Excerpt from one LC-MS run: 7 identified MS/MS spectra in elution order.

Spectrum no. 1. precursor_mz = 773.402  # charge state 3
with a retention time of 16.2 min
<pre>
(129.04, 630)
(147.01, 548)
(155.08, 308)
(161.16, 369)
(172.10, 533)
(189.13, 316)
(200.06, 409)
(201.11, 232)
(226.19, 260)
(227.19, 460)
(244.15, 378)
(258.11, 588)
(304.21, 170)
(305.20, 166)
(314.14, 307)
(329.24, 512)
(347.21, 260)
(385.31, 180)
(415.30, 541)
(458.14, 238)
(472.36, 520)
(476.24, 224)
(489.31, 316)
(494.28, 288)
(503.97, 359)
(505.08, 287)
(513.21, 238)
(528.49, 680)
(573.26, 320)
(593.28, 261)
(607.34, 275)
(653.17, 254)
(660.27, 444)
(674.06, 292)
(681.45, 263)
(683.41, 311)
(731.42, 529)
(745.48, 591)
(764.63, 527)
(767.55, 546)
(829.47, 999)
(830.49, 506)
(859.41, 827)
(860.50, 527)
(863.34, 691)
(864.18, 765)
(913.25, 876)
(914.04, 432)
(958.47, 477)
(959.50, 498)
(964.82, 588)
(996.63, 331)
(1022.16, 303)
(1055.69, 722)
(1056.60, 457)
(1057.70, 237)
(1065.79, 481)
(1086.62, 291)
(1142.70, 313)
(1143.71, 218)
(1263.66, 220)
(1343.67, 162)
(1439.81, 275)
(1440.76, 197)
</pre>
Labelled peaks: 129.04 (y1-H2O); 147.01 (y1); 161.16 (a2); 189.13 (b2); 258.11 (b3-H2O); 347.21 (b4); 415.30 (y7 2+); 476.24 (b5-H2O); 489.31 (y4); 494.28 (b5); 528.49 (y9 2+); 593.28 (b6); 607.34 (y11 2+); 745.48 (b15 2+); 767.55 (precursor-H2O 3+); 829.47 (y7); 830.49 (y7 M+1); 863.34 (y16 2+); 913.25 (y17 2+); 958.47 (y8); 1022.16 (y19 2+); 1055.69 (y9); 1056.60 (y9 M+1); 1065.79 (y20 2+); 1086.62 (b21 2+); 1142.70 (y10); 1143.71 (y10 M+1); 1263.66 (b13); 1343.67 (b14-NH3); 1439.81 (y13); 1440.76 (y13 M+1)
Match: TSSAFVGKTPEASPEPKDQTLK
ID confidence: 99%
Modified residues: none; Taxon: Homo sapiens; Neutral mass: 2317.184 Da; Residues the ladder does not order: T1-S2, G7-T9, P10-E11, P16-D18, Q19-L21

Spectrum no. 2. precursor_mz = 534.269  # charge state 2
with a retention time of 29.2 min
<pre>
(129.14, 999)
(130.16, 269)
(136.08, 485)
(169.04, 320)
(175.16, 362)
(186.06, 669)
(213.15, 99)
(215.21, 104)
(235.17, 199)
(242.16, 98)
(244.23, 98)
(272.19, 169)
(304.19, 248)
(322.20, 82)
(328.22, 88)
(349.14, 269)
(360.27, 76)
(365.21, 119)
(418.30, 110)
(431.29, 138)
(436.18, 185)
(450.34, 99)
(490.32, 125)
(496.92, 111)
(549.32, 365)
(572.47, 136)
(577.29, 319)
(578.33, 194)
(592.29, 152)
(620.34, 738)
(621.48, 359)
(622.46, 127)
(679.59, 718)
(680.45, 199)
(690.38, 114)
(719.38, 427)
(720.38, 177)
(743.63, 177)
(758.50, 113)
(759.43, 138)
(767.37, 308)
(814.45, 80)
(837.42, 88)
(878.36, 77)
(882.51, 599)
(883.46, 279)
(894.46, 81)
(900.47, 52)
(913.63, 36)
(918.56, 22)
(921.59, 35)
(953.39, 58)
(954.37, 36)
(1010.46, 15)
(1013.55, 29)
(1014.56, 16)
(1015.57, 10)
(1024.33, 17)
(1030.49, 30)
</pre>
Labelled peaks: 136.08 (Y immonium); 169.04 (b2-NH3); 175.16 (y1); 186.06 (b2); 244.23 (y2-H2O); 349.14 (b3); 360.27 (y7 2+); 365.21 (y3); 418.30 (y4-H2O); 431.29 (b4-NH3); 436.18 (y4); 496.92 (y9-H2O 2+); 549.32 (y5); 620.34 (y6); 621.48 (y6 M+1); 719.38 (y7); 720.38 (y7 M+1); 882.51 (y8); 883.46 (y8 M+1)
Match: GQYVALACSR
ID confidence: 90%
Taxon: Homo sapiens; Neutral mass: 1066.523 Da

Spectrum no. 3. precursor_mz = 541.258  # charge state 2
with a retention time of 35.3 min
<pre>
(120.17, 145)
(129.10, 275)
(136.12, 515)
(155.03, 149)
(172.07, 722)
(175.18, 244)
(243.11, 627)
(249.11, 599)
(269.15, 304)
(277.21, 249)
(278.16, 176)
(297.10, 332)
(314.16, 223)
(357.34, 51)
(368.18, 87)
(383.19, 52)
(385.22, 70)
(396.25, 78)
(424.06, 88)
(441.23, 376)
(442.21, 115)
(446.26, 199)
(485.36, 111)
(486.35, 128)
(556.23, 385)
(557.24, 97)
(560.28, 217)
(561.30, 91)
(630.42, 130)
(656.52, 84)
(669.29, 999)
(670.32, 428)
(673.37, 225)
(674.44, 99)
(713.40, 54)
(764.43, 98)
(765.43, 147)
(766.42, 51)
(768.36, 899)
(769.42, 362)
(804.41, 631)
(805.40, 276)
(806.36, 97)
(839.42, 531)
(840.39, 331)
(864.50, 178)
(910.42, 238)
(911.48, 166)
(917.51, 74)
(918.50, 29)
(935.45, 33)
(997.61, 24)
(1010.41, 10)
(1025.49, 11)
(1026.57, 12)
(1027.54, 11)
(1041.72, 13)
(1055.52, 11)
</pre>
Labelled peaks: 136.12 (Y immonium); 155.03 (b2-NH3); 172.07 (b2); 175.18 (y1); 243.11 (b3); 278.16 (y2); 297.10 (b4-NH3); 314.16 (b4); 396.25 (b5-NH3); 441.23 (y3); 442.21 (y3 M+1); 556.23 (y4); 557.24 (y4 M+1); 669.29 (y5); 670.32 (y5 M+1); 768.36 (y6); 769.42 (y6 M+1); 804.41 (b8); 805.40 (b8 M+1); 839.42 (y7); 840.39 (y7 M+1); 910.42 (y8); 911.48 (y8 M+1)
Match: GNAAVLDYCR
ID confidence: 90%
Taxon: Homo sapiens; Neutral mass: 1080.501 Da

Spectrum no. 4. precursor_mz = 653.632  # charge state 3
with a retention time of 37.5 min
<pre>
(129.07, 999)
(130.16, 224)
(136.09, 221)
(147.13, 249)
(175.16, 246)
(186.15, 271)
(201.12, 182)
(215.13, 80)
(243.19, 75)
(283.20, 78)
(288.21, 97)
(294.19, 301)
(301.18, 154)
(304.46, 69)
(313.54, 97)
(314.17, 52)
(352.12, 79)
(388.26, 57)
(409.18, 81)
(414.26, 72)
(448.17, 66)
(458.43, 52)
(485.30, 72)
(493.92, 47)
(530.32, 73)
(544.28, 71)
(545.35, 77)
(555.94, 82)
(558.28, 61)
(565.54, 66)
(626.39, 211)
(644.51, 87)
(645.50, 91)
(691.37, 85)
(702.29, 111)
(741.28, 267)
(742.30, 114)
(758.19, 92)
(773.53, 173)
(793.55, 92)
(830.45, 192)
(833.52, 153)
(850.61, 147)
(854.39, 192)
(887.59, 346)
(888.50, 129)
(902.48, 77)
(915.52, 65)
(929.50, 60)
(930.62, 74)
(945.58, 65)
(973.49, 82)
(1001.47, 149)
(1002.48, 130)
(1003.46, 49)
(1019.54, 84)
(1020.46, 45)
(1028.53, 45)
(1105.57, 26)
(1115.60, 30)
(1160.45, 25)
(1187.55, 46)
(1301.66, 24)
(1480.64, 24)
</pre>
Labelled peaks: 129.07 (y1-H2O); 147.13 (y1); 186.15 (b2); 283.20 (b3-H2O); 294.19 (y2); 301.18 (b3); 409.18 (y3); 414.26 (b4); 544.28 (b10-H2O 2+); 555.94 (b15 3+); 565.54 (y9 2+); 741.28 (y6); 742.30 (y6 M+1); 773.53 (y13 2+); 833.52 (b15 2+); 854.39 (y7); 887.59 (y15 2+); 1001.47 (y8); 1105.57 (b10); 1301.66 (y11)
Match: GKDIEDGDKFICNDDFK
ID confidence: 90%
Taxon: Homo sapiens; Neutral mass: 1957.874 Da

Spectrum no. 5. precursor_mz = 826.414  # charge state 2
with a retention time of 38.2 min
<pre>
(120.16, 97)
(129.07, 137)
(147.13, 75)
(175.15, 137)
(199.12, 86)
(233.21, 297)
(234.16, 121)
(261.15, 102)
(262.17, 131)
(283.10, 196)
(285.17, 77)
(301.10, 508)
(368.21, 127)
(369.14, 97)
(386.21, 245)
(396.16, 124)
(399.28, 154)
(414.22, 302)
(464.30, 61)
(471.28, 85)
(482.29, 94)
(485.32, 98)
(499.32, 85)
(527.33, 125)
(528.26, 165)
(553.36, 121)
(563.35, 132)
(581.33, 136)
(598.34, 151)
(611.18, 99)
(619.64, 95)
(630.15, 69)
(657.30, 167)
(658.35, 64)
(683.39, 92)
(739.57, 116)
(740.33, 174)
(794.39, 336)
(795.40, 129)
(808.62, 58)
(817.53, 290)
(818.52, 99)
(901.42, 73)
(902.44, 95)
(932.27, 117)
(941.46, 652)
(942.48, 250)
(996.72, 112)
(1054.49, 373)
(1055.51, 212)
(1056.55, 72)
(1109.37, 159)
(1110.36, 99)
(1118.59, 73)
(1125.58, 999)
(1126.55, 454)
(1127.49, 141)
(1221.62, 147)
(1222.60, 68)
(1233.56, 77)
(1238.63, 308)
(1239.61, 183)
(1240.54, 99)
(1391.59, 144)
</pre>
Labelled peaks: 120.16 (F immonium); 175.15 (y1); 262.17 (y2); 283.10 (b3-H2O); 301.10 (b3); 386.21 (a4); 396.16 (b4-H2O); 399.28 (y3); 414.22 (b4); 471.28 (y7 2+); 499.32 (a5); 527.33 (b5); 528.26 (y4); 581.33 (b6-NH3); 598.34 (b6); 657.30 (y5); 658.35 (y5 M+1); 683.39 (a7); 739.57 (b13 2+); 794.39 (y6); 795.40 (y6 M+1); 817.53 (precursor-H2O 2+); 941.46 (y7); 942.48 (y7 M+1); 1054.49 (y8); 1055.51 (y8 M+1); 1125.58 (y9); 1126.55 (y9 M+1); 1221.62 (y10-NH3); 1222.60 (y10-NH3 M+1); 1238.63 (y10); 1239.61 (y10 M+1)
Match: EGNLIAIFHEEHSR
ID confidence: 99%
Modified residues: none; Taxon: Homo sapiens; Neutral mass: 1650.813 Da; Residues the ladder does not order: E1-N3

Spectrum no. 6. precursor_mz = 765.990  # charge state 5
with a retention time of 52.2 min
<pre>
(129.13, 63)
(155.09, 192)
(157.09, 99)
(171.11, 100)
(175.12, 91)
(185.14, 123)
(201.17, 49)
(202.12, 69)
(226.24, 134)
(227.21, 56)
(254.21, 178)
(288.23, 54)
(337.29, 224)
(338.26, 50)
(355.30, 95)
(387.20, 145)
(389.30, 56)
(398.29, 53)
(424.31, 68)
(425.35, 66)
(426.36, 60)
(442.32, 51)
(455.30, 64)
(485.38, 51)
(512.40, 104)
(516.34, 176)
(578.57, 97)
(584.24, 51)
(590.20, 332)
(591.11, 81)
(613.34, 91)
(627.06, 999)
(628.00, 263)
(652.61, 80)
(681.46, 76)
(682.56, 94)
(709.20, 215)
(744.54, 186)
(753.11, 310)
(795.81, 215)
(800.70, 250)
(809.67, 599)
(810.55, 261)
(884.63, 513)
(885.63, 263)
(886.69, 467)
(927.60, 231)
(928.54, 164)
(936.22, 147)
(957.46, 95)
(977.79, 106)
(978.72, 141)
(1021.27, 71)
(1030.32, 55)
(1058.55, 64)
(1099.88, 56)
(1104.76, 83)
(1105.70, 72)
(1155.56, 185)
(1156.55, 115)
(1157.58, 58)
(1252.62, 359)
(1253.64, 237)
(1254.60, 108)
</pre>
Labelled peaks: 157.09 (y1-H2O); 175.12 (y1); 185.14 (b2-NH3); 202.12 (b2); 288.23 (y2); 398.29 (b4); 512.40 (y4); 578.57 (y10 2+); 627.06 (y11 2+ or b6); 753.11 (b14 2+); 809.67 (b15 2+); 884.63 (y16 2+); 886.69 (b17 2+); 927.60 (y8); 928.54 (y8 M+1); 936.22 (b18 2+); 977.79 (b19-H2O 2+); 978.72 (y18 2+); 1021.27 (b20-H2O 2+); 1030.32 (b20 2+); 1058.55 (y9); 1155.56 (y10); 1156.55 (y10 M+1); 1252.62 (y11); 1253.64 (y11 M+1)
Match: NSPVTKTPPRDLPTIPGVTSPSSDEPPMEASQSHLR
ID confidence: 90%
Modified residues: none; Taxon: Homo sapiens; Neutral mass: 3824.914 Da; Residues the ladder does not order: N1-S2, P3-V4, T5-T14, P16-G17, T19-S20, P21-E25, E29-Q32, S33-H34

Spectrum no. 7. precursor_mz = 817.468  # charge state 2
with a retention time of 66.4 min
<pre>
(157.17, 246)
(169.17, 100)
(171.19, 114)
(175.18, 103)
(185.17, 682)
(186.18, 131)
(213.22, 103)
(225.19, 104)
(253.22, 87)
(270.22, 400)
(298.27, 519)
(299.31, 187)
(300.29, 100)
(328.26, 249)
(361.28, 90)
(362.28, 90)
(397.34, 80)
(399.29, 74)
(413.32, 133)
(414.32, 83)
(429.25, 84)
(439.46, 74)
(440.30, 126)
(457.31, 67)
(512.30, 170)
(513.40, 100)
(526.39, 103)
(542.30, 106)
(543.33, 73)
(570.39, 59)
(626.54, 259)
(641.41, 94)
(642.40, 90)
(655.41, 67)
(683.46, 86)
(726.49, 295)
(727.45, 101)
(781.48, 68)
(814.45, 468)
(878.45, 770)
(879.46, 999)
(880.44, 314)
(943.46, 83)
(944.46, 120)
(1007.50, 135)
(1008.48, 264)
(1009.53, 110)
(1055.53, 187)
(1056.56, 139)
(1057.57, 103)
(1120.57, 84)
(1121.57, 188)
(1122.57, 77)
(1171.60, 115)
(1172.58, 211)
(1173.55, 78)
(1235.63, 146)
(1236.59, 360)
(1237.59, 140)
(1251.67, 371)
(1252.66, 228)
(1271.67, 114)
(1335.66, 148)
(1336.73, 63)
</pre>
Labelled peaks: 157.17 (y1-H2O); 175.18 (y1); 626.54 (b6); 880.44 (y7); 1008.48 (y8); 1009.53 (y8 M+1); 1055.53 (b10); 1056.56 (b10 M+1); 1121.57 (y9); 1122.57 (y9 M+1); 1335.66 (y11); 1336.73 (y11 M+1)
Match: LNADVLKTAEKLYR
ID confidence: 85%
Alternatives: none of these, probability 15%
Modified residues: none; Taxon: Homo sapiens; Neutral mass: 1632.921 Da; Residues the ladder does not order: L1-A3, D4-V5, T8-E10, K11-Y13

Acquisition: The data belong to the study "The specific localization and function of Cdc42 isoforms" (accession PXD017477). The material is from Homo sapiens. The sample: strain: HEK; material: cell lysate; extract: GFP-Trap immunoprecipitation, on-bead trypsin/LysC digest; time: 2 days after transfection. The peptides result from digestion with trypsin. The mass spectrometer used was Orbitrap Fusion, with HCD as the fragmentation method. Expect fragment mass errors of up to 0.5 m/z.